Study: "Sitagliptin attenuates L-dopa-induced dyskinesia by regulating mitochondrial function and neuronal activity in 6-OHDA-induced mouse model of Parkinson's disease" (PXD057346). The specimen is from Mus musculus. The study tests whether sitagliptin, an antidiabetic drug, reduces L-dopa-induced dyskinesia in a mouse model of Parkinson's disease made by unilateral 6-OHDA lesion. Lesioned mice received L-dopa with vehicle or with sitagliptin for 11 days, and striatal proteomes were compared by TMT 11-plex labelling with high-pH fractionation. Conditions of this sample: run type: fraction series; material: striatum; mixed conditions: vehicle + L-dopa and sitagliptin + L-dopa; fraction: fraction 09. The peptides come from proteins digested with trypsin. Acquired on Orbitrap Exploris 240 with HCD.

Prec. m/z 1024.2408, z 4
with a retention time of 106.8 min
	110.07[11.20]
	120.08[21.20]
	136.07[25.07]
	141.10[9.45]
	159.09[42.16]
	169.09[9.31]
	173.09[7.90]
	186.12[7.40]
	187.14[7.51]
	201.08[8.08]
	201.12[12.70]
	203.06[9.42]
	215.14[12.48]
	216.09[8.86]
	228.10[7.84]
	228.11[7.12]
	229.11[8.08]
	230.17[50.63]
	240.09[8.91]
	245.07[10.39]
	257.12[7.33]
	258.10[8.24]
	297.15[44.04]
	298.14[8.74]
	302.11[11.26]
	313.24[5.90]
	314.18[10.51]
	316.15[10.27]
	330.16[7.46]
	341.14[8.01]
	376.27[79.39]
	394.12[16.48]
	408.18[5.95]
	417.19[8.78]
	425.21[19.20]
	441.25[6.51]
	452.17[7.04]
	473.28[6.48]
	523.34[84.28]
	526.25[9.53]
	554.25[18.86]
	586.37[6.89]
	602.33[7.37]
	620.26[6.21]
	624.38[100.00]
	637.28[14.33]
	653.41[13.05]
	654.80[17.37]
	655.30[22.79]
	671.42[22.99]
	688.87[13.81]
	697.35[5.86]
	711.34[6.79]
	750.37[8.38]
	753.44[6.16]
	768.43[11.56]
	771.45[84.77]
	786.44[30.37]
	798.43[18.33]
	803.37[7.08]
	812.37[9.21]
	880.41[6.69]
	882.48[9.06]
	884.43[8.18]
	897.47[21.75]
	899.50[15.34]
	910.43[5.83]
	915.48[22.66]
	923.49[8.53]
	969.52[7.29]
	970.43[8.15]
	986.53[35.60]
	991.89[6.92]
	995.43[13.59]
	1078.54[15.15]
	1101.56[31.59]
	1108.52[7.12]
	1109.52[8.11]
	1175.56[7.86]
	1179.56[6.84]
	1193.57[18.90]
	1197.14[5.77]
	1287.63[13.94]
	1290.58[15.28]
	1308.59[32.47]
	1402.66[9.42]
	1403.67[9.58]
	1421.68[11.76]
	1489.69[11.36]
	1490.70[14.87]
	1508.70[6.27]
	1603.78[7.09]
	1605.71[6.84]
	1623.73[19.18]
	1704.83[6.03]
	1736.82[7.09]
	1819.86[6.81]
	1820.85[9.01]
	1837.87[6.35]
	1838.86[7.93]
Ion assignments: Imm-F 120.08, Imm-Y 136.07, internal PA-CO 141.10, Imm-W 159.09, internal PA 169.09, a2 173.09, internal LT-CO 187.14, b2 201.08, internal LS 201.12, internal SD 203.06, internal LT 215.14, internal SQ 216.09, internal DL 229.11, intact tag 230.17, internal QE-H2O 240.09, internal DE 245.07, internal QQ 257.12, internal QE 258.10, internal PAQ 297.15, internal DLS-H2O 298.14, internal DW 302.11, internal DLS 316.15, internal DLT 330.16, y1 376.27, internal YDD 394.12, internal SDLT 417.19, internal PAQQ 425.21, y5-H2O 2+ 441.25, internal K[TMT6plex]D 473.28, y2 523.34, internal PAQQE 554.25, internal LK[TMT6plex]D 586.37, internal K[TMT6plex]DE 602.33, y3 624.38, b4-H2O 653.41, b9 2+ 654.80, internal PAQQET 655.30, b4 671.42, b10 2+ 711.34, y4-H2O 753.44, b5-H2O 768.43, y4 771.45, b5 786.44, b12-H2O 2+ 803.37, b12 2+ 812.37, y5-NH3 882.48, b6-H2O 897.47, y5 899.50, b14-H2O 2+ 910.43, b6 915.48, y6 986.53, b7 1078.54, y7 1101.56, b8-H2O 1175.56, y18 2+ 1179.56, b8 1193.57, y8 1287.63, b9-H2O 1290.58, b9 1308.59, y9 1402.66, b10-H2O 1403.67, b10 1421.68, y10 1489.69, b11-H2O 1490.70, b11 1508.70, b12-H2O 1605.71, b12 1623.73, b13 1736.82, b14-H2O 1819.86, b14-H2O isotope 1820.85, b14 1837.87, b14 isotope 1838.86
Suggested sequence: EALK[TMT6plex]DEYDDLSDLTPAQQETLSDWDSQFTFK[TMT6plex] (0.99)
Modified residues: a TMT 6/10/11-plex tag on K4 and a TMT 6/10/11-plex tag on K31
Elemental formula: C176[13C]8H275N39[15N]2O64
Precursor error: -9.6 ppm
Intensity explained: 85%
Backbone bonds with an ion: 22 of 30
Protein match: Membrane-associated progesterone receptor component 1 (Pgrmc1, O55022)
Position in protein: 133-163
Observed mass: 4092.934 Da
Order not fixed by the main ion series: E1-A2, L3-K4, P15-L21